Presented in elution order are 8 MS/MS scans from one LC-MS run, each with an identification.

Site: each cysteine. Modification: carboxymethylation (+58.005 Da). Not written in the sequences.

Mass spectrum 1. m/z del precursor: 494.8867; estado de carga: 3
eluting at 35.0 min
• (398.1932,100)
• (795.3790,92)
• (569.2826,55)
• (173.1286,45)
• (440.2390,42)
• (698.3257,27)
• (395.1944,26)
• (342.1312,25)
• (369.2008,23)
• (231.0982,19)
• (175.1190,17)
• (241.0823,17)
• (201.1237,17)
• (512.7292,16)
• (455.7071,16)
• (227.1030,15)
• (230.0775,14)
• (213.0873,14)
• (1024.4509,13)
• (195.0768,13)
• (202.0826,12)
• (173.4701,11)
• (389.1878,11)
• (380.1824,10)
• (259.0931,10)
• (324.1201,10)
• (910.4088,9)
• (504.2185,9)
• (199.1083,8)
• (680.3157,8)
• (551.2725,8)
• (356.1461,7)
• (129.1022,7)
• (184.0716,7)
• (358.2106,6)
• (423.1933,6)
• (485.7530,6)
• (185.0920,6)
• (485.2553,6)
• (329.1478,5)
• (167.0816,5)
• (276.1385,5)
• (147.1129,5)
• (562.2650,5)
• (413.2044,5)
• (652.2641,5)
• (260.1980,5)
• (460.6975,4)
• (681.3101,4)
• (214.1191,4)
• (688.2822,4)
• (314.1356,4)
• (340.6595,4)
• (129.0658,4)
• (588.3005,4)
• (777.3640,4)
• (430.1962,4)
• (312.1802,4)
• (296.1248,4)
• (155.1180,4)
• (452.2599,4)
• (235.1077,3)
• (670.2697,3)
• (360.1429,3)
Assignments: 175.1190 [y1 +R] | 312.1802 [y2 +H] | 369.2008 [y3 +G] | 440.2390 [y4 +A] | 569.2826 [y5 +E] | 698.3257 [y6 +E] | 795.3790 [y7 +P] | 398.1932 [y7(2+)] | 910.4088 [y8 +D] | 455.7071 [y8(2+)] | 1024.4509 [y9 +N] | 512.7292 [y9(2+)] | 562.2650 [y10(2+) +V] | 259.0931 [b2 +EE] | 360.1429 [b3 +T] | 688.2822 [b6 +VND] | 551.2725 [y5-H2O] | 276.1385 [y5-H2O(2+)] | 680.3157 [y6-H2O] | 340.6595 [y6-H2O(2+)] | 777.3640 [y7-H2O] | 389.1878 [y7-H2O(2+)] | 504.2185 [y9-NH3(2+)] | 241.0823 [b2-H2O] | 342.1312 [b3-H2O] | 670.2697 [b6-H2O] | 231.0982 [a2] | 129.0658 [int(AG)] | 173.1286 [int(TV-CO)] | 185.0920 [int(DP-CO)] | 199.1083 [int(PE-CO)] | 201.1237 [int(TV)] | 202.0826 [int(ND-CO)] | 213.0873 [int(DP)] | 214.1191 [int(VN)] | 227.1030 [int(PE)] | 230.0775 [int(ND)] | 329.1478 [int(VND)] | 356.1461 [int(PEE)] | 430.1962 [int(TVND)]
Proposed peptide: EETVNDPEEAGHR
Confidence in the match: very high, 99%
Chemical formula: C59H91N19O26 | Bond coverage: 11 of 12

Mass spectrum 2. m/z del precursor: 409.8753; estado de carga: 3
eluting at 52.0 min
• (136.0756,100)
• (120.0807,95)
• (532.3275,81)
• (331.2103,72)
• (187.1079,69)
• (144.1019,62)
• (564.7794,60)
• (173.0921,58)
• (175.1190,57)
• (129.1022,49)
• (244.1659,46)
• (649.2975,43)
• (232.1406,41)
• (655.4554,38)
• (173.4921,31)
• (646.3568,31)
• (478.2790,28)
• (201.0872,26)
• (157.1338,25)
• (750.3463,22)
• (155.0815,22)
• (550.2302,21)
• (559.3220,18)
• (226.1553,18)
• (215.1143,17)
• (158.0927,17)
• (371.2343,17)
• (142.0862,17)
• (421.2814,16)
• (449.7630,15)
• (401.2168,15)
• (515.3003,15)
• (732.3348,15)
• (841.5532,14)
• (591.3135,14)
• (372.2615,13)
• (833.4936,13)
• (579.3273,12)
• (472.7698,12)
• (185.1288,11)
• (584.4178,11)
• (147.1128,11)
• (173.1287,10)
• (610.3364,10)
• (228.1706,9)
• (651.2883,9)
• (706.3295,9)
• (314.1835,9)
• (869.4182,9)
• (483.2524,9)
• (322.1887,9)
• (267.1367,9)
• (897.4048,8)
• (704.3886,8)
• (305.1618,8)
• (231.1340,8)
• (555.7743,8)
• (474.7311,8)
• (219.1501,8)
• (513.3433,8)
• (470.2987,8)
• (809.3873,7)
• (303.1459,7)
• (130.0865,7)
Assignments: 175.1190 [y1 +R] | 232.1406 [y2 +G] | 331.2103 [y3 +V] | 478.2790 [y4 +F] | 579.3273 [y5 +T] | 809.3873 [y7 +DD] | 483.2524 [y8(2+) +R] | 564.7794 [y9(2+) +Y] | 649.2975 [b5] | 750.3463 [b6 +T] | 897.4048 [b7 +F] | 158.0927 [y1-NH3] | 215.1143 [y2-NH3] | 314.1835 [y3-NH3] | 474.7311 [y8-NH3(2+)] | 555.7743 [y9-H2O(2+)] | 732.3348 [b6-H2O] | 869.4182 [a7] | 550.2302 [int(YRDD)] | 120.0807 [imm(F)] | 136.0756 [imm(Y)]
Proposed peptide: VYRDDTFVGR
Confidence in the match: very high, 99%
Chemical formula: C54H82N16O17 | Bond coverage: 8 of 9

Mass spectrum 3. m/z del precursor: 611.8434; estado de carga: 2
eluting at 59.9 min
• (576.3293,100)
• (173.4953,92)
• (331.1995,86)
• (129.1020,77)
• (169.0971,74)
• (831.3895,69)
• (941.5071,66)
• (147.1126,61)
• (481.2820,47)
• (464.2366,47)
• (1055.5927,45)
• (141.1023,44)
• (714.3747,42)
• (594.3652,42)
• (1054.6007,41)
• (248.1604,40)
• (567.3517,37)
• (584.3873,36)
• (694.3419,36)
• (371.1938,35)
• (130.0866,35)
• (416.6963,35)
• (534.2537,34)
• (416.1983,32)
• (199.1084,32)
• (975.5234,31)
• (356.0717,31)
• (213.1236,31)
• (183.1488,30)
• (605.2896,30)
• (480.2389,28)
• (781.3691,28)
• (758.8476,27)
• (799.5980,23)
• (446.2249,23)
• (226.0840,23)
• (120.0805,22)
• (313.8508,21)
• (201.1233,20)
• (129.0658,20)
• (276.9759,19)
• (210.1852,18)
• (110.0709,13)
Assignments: 147.1126 [y1 +K] | 248.1604 [y2 +T] | 464.2366 [y4 +SE] | 714.3747 [y6 +HI] | 941.5071 [y9 +GGI] | 1054.6007 [y10 +L] | 576.3293 [y11(2+) +P] | 169.0971 [b2 +AP] | 975.5234 [b10] | 129.1020 [y1-H2O] | 130.0866 [y1-NH3] | 446.2249 [y4-H2O] | 141.1023 [a2] | 110.0709 [imm(H)]
Proposed peptide: APLGGIHISETK
Confidence in the match: very high, 99%
Chemical formula: C54H91N15O17 | Bond coverage: 7 of 11

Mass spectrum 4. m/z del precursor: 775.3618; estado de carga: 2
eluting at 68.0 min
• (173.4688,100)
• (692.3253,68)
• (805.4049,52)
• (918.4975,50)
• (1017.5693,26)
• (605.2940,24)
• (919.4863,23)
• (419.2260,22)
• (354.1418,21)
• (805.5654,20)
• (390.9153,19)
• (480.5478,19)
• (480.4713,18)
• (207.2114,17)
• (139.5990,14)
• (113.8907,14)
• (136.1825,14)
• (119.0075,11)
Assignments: 419.2260 [y5] | 605.2940 [y7 +GE] | 692.3253 [y8 +S] | 805.4049 [y9 +I] | 918.4975 [y10 +I] | 1017.5693 [y11 +V] | 354.1418 [b3-H2O]
Proposed peptide: ENQCVIISGESGAGK
Confidence in the match: high, 90%
Chemical formula: C62H104N18O26S | Bond coverage: 6 of 14

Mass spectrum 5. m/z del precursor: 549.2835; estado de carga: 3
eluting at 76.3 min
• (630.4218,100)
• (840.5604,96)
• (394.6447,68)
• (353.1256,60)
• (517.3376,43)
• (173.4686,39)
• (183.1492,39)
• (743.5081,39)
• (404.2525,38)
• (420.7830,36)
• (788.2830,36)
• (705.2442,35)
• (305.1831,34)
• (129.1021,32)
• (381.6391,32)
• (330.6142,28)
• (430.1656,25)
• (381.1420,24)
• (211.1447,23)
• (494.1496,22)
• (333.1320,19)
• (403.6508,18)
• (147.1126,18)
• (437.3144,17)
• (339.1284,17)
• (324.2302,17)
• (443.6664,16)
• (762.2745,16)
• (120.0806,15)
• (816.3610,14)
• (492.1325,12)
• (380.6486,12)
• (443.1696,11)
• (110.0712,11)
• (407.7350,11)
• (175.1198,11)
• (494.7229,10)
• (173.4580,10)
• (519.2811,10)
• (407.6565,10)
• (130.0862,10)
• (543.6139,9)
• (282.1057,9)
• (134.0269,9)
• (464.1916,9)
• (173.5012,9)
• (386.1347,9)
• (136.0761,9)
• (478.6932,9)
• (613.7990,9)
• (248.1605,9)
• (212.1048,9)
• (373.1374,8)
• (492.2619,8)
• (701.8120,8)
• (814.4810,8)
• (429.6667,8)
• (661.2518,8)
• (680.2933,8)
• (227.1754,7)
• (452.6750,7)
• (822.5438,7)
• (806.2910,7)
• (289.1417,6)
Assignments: 147.1126 [y1 +K] | 404.2525 [y3 +KE] | 517.3376 [y4 +L] | 840.5604 [y7 +LLP] | 420.7830 [y7(2+)] | 806.2910 [b7] | 129.1021 [y1-H2O] | 130.0862 [y1-NH3] | 822.5438 [y7-H2O] | 788.2830 [b7-H2O] | 543.6139 [parent-NH3(3+)] | 324.2302 [int(LLP)] | 437.3144 [int(LLPL)]
Proposed peptide: DEETGLCLLPLKEK
Confidence in the match: high, 85%
Chemical formula: C71H120N16O26S | Bond coverage: 4 of 13

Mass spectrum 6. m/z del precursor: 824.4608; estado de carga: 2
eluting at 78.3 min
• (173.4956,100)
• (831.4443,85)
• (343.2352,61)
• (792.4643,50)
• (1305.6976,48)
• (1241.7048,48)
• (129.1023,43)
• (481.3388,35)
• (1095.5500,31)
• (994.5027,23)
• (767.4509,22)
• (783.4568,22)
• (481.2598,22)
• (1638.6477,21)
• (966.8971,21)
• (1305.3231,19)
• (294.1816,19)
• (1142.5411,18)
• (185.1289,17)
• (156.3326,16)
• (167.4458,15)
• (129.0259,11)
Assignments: 831.4443 [y8] | 994.5027 [y9 +Y] | 1095.5500 [y10 +T] | 1305.6976 [y12 +PI] | 343.2352 [b3 +KLT] | 129.1023 [y1-H2O] | 792.4643 [parent-CH4SO(2+)]
Proposed peptide: KLTPITYPQGLAM(ox)AK
Confidence in the match: high, 90%
Chemical formula: C75H126N18O21S | Bond coverage: 4 of 14

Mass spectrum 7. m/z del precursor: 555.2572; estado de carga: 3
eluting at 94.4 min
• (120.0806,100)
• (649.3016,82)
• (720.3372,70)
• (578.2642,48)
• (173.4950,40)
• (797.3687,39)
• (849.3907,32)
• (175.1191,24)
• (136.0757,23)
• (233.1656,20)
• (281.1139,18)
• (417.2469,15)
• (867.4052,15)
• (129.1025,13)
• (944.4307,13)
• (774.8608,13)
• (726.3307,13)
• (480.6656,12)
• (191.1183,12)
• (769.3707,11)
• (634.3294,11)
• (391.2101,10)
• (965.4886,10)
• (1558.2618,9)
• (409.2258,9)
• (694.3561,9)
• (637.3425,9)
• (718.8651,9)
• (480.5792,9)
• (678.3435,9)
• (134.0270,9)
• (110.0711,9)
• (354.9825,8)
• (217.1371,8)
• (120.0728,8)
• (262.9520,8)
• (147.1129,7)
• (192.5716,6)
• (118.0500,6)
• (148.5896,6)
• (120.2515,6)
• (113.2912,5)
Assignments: 175.1191 [y1 +R] | 417.2469 [y3 +LE] | 578.2642 [y4 +C] | 649.3016 [y5 +A] | 720.3372 [y6 +A] | 867.4052 [y7 +F] | 409.2258 [b4] | 726.3307 [b7 +VGC] | 797.3687 [b8 +A] | 944.4307 [b9 +F] | 849.3907 [y7-H2O] | 391.2101 [b4-H2O] | 769.3707 [a8] | 110.0711 [imm(H)] | 120.0806 [imm(F)]
Proposed peptide: LSHAVGCAFAACLER
Confidence in the match: very high, 99%
Chemical formula: C70H110N20O23S2 | Bond coverage: 8 of 14

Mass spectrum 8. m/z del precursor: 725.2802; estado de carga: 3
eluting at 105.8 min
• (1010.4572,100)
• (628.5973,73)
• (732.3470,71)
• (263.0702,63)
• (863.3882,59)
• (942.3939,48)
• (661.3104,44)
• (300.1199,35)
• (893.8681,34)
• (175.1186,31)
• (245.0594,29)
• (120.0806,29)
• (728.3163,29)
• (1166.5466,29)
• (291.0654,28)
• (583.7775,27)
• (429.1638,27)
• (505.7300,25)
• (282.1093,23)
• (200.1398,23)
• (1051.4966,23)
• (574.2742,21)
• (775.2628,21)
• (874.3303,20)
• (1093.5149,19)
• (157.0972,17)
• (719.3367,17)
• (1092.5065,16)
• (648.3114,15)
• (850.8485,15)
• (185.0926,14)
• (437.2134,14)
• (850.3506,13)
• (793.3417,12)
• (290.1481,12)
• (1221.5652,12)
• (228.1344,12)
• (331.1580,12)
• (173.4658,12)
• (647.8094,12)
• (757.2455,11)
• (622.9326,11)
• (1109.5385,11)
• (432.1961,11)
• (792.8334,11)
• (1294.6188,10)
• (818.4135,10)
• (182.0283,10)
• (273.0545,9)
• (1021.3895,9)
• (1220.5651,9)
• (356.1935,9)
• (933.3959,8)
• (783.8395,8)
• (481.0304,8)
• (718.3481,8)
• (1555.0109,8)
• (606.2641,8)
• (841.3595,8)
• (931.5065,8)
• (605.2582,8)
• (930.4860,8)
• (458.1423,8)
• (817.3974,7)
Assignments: 175.1186 [y1 +R] | 290.1481 [y2 +D] | 437.2134 [y3 +F] | 574.2742 [y4 +H] | 661.3104 [y5 +S] | 331.1580 [y5(2+)] | 732.3470 [y6 +A] | 863.3882 [y7 +M] | 432.1961 [y7(2+)] | 1010.4572 [y8 +F] | 505.7300 [y8(2+)] | 1109.5385 [y9 +V] | 1166.5466 [y10 +G] | 583.7775 [y10(2+)] | 1294.6188 [y12 +GA] | 647.8094 [y12(2+)] | 728.3163 [y13(2+) +C] | 792.8334 [y14(2+) +E] | 850.3506 [y15(2+) +D] | 893.8681 [y16(2+) +S] | 942.3939 [y17(2+) +P] | 628.5973 [y17(3+)] | 291.0654 [b2 +EC] | 1092.5065 [y9-NH3] | 1220.5651 [y11-NH3] | 783.8395 [y14-H2O(2+)] | 933.3959 [y17-H2O(2+)] | 273.0545 [b2-H2O] | 263.0702 [a2] | 157.0972 [int(GV)] | 185.0926 [int(PS)] | 228.1344 [int(AGV)] | 282.1093 [int(PSD-H2O)] | 300.1199 [int(PSD)] | 429.1638 [int(PSDE)] | 120.0806 [imm(F)] | 648.3114 [y12(2+) M+1] | 793.3417 [y14(2+) M+1] | 850.8485 [y15(2+) M+1] | 1093.5149 [y9-NH3 M+1] | 1221.5652 [y11-NH3 M+1]
Proposed peptide: ECPSDECGAGVFMASHFDR
Confidence in the match: very high, 99%
Chemical formula: C89H128N24O34S3 | Bond coverage: 16 of 18

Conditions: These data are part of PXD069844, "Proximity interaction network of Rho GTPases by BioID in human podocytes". Source species: Homo sapiens. BioID proximity labelling in immortalized human podocytes with BirA-tagged RhoA, Rac1 and Cdc42 baits. Baits cover wild-type, nucleotide-free and constitutively active forms to map interactors of each nucleotide state. The sample: material: immortalized podocytes, streptavidin pulldown; treatment: BioID bait Rac1; genotype: nucleotide-free mutant. Proteolytic enzyme: trypsin. Note that the instrument was Orbitrap Fusion.